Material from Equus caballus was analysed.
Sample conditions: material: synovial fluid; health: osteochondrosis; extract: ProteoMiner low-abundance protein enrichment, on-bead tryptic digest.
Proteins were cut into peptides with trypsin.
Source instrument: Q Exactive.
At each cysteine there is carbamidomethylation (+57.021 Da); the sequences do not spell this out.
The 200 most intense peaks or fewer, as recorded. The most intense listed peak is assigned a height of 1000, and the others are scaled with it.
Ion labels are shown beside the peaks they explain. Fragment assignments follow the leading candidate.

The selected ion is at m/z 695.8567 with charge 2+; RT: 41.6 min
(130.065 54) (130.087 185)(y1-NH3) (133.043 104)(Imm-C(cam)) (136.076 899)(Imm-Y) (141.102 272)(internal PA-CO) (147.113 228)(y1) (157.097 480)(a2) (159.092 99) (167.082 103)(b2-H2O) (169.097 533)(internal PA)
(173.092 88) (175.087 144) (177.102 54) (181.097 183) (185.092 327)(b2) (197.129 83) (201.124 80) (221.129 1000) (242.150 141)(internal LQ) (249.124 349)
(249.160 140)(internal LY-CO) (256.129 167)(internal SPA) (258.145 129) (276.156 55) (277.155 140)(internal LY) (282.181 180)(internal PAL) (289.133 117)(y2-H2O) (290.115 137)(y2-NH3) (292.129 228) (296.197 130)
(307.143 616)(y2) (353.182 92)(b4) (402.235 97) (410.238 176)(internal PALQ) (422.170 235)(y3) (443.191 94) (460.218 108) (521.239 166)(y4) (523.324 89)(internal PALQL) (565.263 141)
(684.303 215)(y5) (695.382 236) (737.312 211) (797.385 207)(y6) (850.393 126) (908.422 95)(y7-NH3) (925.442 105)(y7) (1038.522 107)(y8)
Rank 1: PSPALQLYVDCK 0.99
Calculated monoisotopic mass: 1389.6962 Da | Precursor error: +1.9 ppm | Explained intensity: 63% | Bonds covered: 9 of 11 | Protein's organism: Equus caballus | Observed mass: 1389.699 Da